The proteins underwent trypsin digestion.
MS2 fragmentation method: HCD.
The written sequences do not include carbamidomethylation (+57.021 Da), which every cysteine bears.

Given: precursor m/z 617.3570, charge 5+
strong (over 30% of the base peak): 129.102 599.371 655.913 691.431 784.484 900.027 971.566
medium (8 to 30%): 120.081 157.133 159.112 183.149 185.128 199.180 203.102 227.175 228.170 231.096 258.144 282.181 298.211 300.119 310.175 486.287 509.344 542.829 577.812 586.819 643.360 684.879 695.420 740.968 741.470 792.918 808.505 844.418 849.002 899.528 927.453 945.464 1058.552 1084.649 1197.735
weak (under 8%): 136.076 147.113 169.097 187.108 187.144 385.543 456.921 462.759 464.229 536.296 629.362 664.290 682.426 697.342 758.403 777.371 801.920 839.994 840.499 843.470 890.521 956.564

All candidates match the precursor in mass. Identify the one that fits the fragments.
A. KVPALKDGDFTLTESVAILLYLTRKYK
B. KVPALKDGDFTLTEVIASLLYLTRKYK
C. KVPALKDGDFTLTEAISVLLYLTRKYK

A, which is KVPALKDGDFTLTESVAILLYLTRKYK. Matching the b and y ions to the spectrum gives 24 for A, 20 for B and 20 for C.

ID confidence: very high
Peak annotations: 120.08 -> immonium F; 129.10 -> y1-H2O+; 136.08 -> immonium Y; 147.11 -> y1+; 157.13 -> int. AL-CO; 159.11 -> int. SV-CO; 169.10 -> int. PA; 185.13 -> int. AL; 187.11 -> int. SV; 199.18 -> int. IL-CO; 203.10 -> int. TE-CO; 227.18 -> int. IL; 228.17 -> b2+; 231.10 -> int. TE; 258.14 -> int. SVA; 282.18 -> int. PAL; 298.21 -> int. AIL; 310.18 -> y2+; 462.76 -> b9++; 486.29 -> y7++; 509.34 -> b5+; 536.30 -> b10++; 542.83 -> y8++; 577.81 -> b11-H2O++; 586.82 -> b11++; 599.37 -> y9++; 643.36 -> b12++; 655.91 -> y10++; 682.43 -> y11-H2O++; 684.88 -> b13-H2O++; 691.43 -> y11++; 695.42 -> y5+; 740.97 -> y12++; 741.47 -> y12++ iso1; 758.40 -> b14++; 784.48 -> y13++; 792.92 -> b15-H2O++; 801.92 -> b15++; 808.51 -> y6+; 839.99 -> y14-H2O++; 840.50 -> y14-H2O++ iso1; 849.00 -> y14++; 890.52 -> y15-H2O++; 899.53 -> y15++; 900.03 -> y15++ iso1; 971.57 -> y7+; 1084.65 -> y8+; 1197.74 -> y9+